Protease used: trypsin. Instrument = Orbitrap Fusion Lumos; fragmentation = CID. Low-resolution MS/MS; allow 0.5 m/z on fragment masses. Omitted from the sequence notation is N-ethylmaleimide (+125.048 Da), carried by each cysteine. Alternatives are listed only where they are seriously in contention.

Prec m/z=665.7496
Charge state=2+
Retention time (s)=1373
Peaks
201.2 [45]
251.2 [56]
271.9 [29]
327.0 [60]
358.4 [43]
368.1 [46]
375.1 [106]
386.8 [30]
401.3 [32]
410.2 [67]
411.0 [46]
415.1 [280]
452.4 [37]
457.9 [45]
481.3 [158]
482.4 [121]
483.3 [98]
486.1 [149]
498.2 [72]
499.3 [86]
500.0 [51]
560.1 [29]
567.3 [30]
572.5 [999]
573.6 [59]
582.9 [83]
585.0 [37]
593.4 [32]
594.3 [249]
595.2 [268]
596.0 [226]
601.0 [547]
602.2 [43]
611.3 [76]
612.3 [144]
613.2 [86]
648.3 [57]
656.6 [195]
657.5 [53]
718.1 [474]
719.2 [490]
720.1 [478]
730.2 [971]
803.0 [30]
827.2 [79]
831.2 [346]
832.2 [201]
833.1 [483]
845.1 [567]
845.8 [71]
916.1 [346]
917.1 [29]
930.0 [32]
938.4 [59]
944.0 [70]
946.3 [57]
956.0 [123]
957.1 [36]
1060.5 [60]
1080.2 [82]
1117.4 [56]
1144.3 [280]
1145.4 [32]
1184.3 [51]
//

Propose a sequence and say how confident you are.
GECADPEECK, 0.99

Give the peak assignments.
375.1 (y2), 730.2 (y5), 845.1 (y6), 916.1 (y7), 1144.3 (y8), 572.5 (y8 2+), 415.1 (b3), 486.1 (b4), 601.0 (b5), 956.0 (b8), 1184.3 (b9), 582.9 (b5-H2O), 457.9 (a4), 656.6 (p-H2O 2+), 602.2 (b5 isotope), 917.1 (y7 isotope), 957.1 (b8 isotope), 1145.4 (y8 isotope)

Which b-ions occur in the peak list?
b3, b4, b5, b8 and b9.

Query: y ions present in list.
y2, y5, y6, y7 and y8.